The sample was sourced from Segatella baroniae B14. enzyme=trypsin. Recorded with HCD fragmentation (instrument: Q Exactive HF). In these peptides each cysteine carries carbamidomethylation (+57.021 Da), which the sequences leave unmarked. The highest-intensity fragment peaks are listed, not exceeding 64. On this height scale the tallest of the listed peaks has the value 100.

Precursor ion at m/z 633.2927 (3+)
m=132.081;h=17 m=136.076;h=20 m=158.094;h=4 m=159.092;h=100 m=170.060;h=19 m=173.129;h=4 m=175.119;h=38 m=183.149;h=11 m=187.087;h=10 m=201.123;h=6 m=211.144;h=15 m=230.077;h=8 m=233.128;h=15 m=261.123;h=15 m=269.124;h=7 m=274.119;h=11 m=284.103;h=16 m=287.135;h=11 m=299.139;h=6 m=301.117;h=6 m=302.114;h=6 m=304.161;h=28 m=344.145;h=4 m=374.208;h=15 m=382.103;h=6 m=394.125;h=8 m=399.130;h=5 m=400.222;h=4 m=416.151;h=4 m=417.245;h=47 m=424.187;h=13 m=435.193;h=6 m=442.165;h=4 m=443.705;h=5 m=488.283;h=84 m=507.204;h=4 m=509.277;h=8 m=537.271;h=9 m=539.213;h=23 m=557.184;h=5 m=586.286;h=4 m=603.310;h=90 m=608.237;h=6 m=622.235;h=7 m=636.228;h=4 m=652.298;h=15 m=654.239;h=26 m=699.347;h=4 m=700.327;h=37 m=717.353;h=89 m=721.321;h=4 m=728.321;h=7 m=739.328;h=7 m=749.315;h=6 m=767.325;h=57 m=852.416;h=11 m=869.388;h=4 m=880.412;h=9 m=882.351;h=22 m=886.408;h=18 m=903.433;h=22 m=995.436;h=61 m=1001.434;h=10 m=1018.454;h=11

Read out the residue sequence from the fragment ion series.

The neutral mass calculated from the precursor m/z 633.2927 and charge 3+ is 1896.856 Da.

y series, read from the C-terminus, beginning at water plus a proton (19.018):
y1 175.119: +156.101 = R
y2 304.161: +129.042 = E
y3 417.245: +113.084 = L/I
y4 488.283: +71.038 = A
y5 603.310: +115.027 = D
y6 717.353: +114.043 = N
y7 903.433: +186.080 = W
y8 1018.454: +115.021 = D
End of the y ladder to MH+: 879.41 = residues left unassigned

b-ion series, N-terminus onward, starting at 1.007 (a proton):
b2 211.144: +210.137 = possibly L/I + P
b3 374.208: +163.064 = Y
b4 537.271: +163.063 = Y
b5 652.298: +115.027 = D
b6 767.325: +115.027 = D
b7 880.412: +113.087 = L/I
b8 995.436: +115.024 = D

Putting the steps together: [210.137]YYDDLDWNDALER. This is not a full sequence. Any L could be I.

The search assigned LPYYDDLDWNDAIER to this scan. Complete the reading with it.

The gap of 210.137 is LP, calculated 210.137.
Its calculated mass is 1896.853 Da, and the precursor gives 1896.856.

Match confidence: 98%
Peak annotations:
y1 +R: 175.119
y2 +E: 304.161
y3 +I: 417.245
y4 +A: 488.283
y5 +D: 603.310
y6 +N: 717.353
y7 +W: 903.433
y8 +D: 1018.454
b2 +LP: 211.144
b3 +Y: 374.208
b4 +Y: 537.271
b5 +D: 652.298
b6 +D: 767.325
b7 +L: 880.412
b8 +D: 995.436
y1-NH3: 158.094
y2-NH3: 287.135
y3-NH3: 400.222
y5-NH3: 586.286
y6-H2O: 699.347
y6-NH3: 700.327
y7-NH3: 886.408
y7-NH3²⁺: 443.705
y8-NH3: 1001.434
b6-H2O: 749.315
a2: 183.149
a4: 509.277
a6: 739.328
a7: 852.416
int ND: 230.077
int PY-CO: 233.128
int PY: 261.123
int DW-CO: 274.119
int DW: 302.114
int DDL: 344.145
int YDD: 394.125
int PYY: 424.187
int PYYD: 539.213
int YYDD: 557.184
int PYYDD: 654.239
Imm-Y: 136.076
Imm-W: 159.092